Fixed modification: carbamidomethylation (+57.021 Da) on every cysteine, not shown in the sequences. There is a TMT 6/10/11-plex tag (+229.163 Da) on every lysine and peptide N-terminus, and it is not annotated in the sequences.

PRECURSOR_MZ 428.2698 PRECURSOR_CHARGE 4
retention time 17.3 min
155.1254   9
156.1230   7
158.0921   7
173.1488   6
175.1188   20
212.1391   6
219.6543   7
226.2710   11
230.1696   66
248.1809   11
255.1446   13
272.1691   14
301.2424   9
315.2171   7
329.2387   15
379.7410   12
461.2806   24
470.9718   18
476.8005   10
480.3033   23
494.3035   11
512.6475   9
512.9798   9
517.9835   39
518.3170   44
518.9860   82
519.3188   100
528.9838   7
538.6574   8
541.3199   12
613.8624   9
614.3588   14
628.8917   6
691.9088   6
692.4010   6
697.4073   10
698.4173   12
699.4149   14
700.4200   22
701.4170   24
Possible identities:
- VHKEEKPR	0.99
Calculated mass: 1709.0557 Da | Precursor error: -3.3 ppm | Explained intensity: 34% | Backbone bonds with an ion: 5 of 7
Fragment matches: whole tag at 230.1696 | y7^3+ at 461.2806 | b6^3+ at 480.3033 | y1 at 175.1188 | b1 at 329.2387 | y2 at 272.1691 | y2-NH3 at 255.1446 | b5^2+ at 541.3199 | y4^2+ at 379.7410 | b4^2+ at 476.8005 | b7^3+ 13C at 512.9798 | a1 at 301.2424 | b7^3+ at 512.6475 | y3^2+ at 315.2171 | y1-NH3 at 158.0921

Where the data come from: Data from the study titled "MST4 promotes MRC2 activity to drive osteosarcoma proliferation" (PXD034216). Source organism: Homo sapiens. Recorded for this sample: strain: SaOS-2; material: osteosarcoma cells; tmt mix: MST4 overexpression and empty vector control, three replicates each. The proteins had been digested by trypsin. The spectra come from Orbitrap Fusion, and fragmentation was by HCD.